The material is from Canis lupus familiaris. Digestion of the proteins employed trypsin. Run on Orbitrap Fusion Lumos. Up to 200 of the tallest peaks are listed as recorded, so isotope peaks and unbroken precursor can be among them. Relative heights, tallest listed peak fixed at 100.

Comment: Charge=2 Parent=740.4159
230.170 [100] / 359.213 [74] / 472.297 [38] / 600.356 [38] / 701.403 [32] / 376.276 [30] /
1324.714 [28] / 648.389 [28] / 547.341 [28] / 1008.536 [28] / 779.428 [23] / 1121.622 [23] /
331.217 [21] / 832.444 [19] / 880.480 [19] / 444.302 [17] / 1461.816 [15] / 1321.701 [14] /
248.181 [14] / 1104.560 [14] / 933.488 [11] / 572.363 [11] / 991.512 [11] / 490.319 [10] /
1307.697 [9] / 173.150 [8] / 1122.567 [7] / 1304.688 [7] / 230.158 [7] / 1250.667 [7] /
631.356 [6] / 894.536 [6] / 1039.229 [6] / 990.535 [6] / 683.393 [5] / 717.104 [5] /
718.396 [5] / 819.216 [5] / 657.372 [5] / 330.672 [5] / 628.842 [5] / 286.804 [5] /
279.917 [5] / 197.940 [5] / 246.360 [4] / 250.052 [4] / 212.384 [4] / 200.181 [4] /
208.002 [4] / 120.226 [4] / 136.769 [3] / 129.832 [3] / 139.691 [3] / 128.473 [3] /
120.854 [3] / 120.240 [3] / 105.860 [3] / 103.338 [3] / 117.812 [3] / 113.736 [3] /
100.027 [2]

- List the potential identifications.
  [TMT6plex]-EIQTMTGNK[TMT6plex], firm, 99%

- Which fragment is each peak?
  y1: 376.276
y2: 490.319
y3: 547.341
y4: 648.389
y5: 779.428
y6: 880.480
y7: 1008.536
y8: 1121.622
b1: 359.213
b2: 472.297
b3: 600.356
b4: 701.403
b5: 832.444
b6: 933.488
b8: 1104.560
y4-17: 631.356
y7-17: 991.512
b4-18: 683.393
a1: 331.217
a2: 444.302
a3: 572.363
whole tag: 230.170

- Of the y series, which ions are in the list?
  y1, y2, y3, y4, y5, y6, y7 and y8.

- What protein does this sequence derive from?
  NADP-retinol dehydrogenase (RDH11, A0A8C0SC24), residues 84 to 92.

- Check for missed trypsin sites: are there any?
  None.